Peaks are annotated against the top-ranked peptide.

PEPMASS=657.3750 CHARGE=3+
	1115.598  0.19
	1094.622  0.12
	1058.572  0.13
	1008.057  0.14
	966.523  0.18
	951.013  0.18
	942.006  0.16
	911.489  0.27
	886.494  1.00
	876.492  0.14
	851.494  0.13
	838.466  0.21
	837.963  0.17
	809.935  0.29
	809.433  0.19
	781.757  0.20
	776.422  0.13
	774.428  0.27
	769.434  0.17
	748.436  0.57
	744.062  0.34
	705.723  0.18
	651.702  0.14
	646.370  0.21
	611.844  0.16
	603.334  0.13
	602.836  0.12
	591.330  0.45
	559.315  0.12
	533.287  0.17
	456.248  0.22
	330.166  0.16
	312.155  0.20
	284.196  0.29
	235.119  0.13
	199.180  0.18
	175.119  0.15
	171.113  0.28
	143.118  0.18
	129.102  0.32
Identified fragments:
m/z 175.119: y1+
m/z 602.836: b10-H2O++
m/z 603.334: b10-NH3++
m/z 611.844: b10++
m/z 651.702: parent-NH3+++
m/z 748.436: y6+
m/z 851.494: b7+
m/z 876.492: y7+
m/z 966.523: b8+
m/z 1094.622: b9+
Proposed sequence: IRLEPIEDKQPSIYLR, good, 90%
Mods: none
Intensity explained: 20%
Bond coverage: 5 of 15
Protein: Uncharacterized protein (Amuc_1985, B2UNT0)
Position in protein: 353-368
Measured neutral mass: 1969.103 Da
Residues the ladder does not order: I1-E7, P11-L15
Apparently also in the isolation window: IGLIDTLEPHELKQKHQIAGMVR (4+), giving b2+ 171.113, b3+ 284.196, y5+ 533.287, y6+ 646.370, y7+ 774.428, y8+ 911.489

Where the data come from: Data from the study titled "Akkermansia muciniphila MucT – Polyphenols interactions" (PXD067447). The origin of the sample is Akkermansia muciniphila ATCC BAA-835. Sample details: strain: MucT (ATCC BAA-835); material: cells; medium: basal medium; treatment: vehicle control; time: 21 h. Proteolysis: trypsin. MS2 spectra: HCD, acquired on Orbitrap Exploris 480.